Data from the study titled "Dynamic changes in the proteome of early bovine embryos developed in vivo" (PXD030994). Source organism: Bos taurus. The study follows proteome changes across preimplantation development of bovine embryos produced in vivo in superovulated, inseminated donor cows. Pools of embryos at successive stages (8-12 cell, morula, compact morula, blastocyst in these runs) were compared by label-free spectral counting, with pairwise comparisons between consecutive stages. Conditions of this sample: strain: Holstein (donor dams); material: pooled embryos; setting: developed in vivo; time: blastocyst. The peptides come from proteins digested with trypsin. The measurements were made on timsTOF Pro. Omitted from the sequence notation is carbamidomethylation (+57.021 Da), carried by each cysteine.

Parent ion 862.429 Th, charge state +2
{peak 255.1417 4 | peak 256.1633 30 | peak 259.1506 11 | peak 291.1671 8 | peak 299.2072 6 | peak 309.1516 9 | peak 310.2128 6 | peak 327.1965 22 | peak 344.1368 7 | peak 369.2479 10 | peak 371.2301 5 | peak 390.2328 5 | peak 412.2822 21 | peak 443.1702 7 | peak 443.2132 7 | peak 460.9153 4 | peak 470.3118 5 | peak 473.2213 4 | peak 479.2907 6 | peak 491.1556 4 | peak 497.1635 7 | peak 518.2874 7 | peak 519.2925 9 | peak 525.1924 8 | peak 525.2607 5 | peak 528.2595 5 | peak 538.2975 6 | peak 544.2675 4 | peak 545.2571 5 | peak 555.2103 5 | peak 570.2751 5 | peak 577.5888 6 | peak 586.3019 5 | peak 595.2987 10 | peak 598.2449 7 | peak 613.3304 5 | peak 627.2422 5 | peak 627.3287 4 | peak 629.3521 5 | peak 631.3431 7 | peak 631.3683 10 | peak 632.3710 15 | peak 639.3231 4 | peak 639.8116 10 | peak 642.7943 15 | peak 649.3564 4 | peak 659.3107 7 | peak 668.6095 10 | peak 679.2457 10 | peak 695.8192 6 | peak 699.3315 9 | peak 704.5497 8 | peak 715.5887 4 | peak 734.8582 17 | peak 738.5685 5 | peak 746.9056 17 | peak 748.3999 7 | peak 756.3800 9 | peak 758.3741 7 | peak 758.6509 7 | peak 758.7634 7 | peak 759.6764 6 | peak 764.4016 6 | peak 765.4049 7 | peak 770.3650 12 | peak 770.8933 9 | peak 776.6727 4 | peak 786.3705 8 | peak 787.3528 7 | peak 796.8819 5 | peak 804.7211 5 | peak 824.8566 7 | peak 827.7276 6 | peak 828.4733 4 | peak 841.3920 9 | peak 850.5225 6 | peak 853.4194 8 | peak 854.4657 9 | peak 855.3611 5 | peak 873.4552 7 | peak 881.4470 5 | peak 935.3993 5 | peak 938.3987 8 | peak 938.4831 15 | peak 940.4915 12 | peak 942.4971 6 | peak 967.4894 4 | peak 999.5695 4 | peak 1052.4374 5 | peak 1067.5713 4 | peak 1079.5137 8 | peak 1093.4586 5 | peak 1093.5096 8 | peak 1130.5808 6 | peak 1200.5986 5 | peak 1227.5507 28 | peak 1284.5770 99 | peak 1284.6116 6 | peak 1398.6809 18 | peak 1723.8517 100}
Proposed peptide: LAAALGCEGSYLQVGSK
P(correct): 0.99
Modifications: only the fixed ones
Calculated monoisotopic mass: 1722.8611 Da
Share of listed intensity explained: 44%
Protein match: G protein-coupled receptor 89A (GPR89A, A0A3Q1N625)
Residues: 740-756
Taxon: Bos taurus
Residues whose order the peaks leave open: L1-A2, C7-E8, S10-Y11, G15-K17
Assignments:
| m/z | ion |
|---|---|
| 256.1633 | b3 |
| 291.1671 | y3 |
| 327.1965 | b4 |
| 390.2328 | y4 |
| 479.2907 | b6-H2O |
| 518.2874 | y5 |
| 525.2607 | y10-H2O++ |
| 631.3683 | y6 |
| 639.3231 | b7-H2O |
| 642.7943 | y12++ |
| 699.3315 | y13++ |
| 734.8582 | y14++ |
| 758.3741 | a8 |
| 770.3650 | y15++ |
| 786.3705 | b8 |
| 796.8819 | y16-H2O++ |
| 853.4194 | precursor-H2O++ |
| 881.4470 | y8 |
| 938.4831 | y9 |
| 1227.5507 | y11 |
| 1284.5770 | y12 |
| 1723.8517 | precursor |